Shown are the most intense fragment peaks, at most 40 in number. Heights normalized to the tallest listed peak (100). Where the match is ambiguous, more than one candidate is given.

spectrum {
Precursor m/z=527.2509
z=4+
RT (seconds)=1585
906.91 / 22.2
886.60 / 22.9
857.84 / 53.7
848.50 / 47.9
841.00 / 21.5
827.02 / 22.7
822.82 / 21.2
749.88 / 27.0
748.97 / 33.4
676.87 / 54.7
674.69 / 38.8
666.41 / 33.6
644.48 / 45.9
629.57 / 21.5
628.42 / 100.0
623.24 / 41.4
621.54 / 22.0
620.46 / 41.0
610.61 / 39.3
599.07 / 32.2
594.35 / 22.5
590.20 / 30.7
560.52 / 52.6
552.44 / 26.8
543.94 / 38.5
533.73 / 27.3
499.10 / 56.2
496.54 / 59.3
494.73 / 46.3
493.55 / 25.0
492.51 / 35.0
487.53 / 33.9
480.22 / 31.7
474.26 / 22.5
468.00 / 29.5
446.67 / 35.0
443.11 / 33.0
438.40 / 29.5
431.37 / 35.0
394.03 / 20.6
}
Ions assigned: 748.97 y7; 543.94 y10²⁺; 492.51 y13³⁺; 468.00 b4; 446.67 b7²⁺; 560.52 b9²⁺; 610.61 b10²⁺; 906.91 b16-H2O²⁺
Plausible peptides:
1. SHRSYSC(+71.04)QVTHEGSTVEK: 65%
2. something else: 35%
Precursor neutral mass: 2104.974 Da

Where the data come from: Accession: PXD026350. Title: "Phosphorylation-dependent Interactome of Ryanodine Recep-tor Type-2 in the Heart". The sample derives from Mus musculus. Recorded for this sample: material: heart ventricle lysate. Protease for the digest: trypsin. How were the spectra acquired? On LTQ Orbitrap Discovery, using CID. MS2 resolution: low (0.5 m/z tolerance).